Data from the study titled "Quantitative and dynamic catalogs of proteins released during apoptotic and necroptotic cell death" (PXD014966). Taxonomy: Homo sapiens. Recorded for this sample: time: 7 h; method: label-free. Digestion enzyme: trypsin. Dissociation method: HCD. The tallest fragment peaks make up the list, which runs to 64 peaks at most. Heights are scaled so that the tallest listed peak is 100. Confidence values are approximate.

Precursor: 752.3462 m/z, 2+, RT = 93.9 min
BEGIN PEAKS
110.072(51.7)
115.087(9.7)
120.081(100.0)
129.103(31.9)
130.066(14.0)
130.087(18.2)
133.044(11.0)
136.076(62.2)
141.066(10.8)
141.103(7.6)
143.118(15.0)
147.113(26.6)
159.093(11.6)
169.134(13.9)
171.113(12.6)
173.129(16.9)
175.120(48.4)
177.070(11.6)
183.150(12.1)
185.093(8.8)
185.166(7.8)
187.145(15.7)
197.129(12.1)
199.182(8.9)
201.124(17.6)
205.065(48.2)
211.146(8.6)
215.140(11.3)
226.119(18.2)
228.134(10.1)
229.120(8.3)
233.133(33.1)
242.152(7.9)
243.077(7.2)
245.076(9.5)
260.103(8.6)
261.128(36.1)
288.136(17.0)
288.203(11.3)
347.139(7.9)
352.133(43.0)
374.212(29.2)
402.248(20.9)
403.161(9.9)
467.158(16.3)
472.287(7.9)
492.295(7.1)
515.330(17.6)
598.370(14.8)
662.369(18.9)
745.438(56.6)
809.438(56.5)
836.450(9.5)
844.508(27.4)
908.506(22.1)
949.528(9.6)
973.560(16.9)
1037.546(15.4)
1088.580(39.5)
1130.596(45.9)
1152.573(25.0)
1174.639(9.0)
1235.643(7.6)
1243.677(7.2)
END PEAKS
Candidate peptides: {"M(+15.99)GFDEVFM(+15.99)INLR": "90%"}
Mods: oxidation on M1 and oxidation on M8
Share of listed intensity explained: 48%
Source protein: Procollagen galactosyltransferase 1 (COLGALT1, Q8NBJ5)
Location: 338-349
Protein's organism: Homo sapiens
Precursor neutral mass: 1502.678 Da
Fragment matches: 120.081: Imm-F | 745.438: y6-CH4SO | 809.438: y6 | 175.120: y1 | 205.065: b2 | 352.133: b3 | 1088.580: y9-CH4SO | 844.508: y7-CH4SO | 1152.573: y9 | 908.506: y7 | 402.248: y3 | 662.369: y5 | 515.330: y4 | 288.136: b3-CH4SO | 467.158: b4 | 1037.546: y8 | 598.370: y5-CH4SO | 177.070: a2 | 288.203: y2 | 141.066: b2-CH4SO | 403.161: b4-CH4SO | 1235.643: y10-CH4SO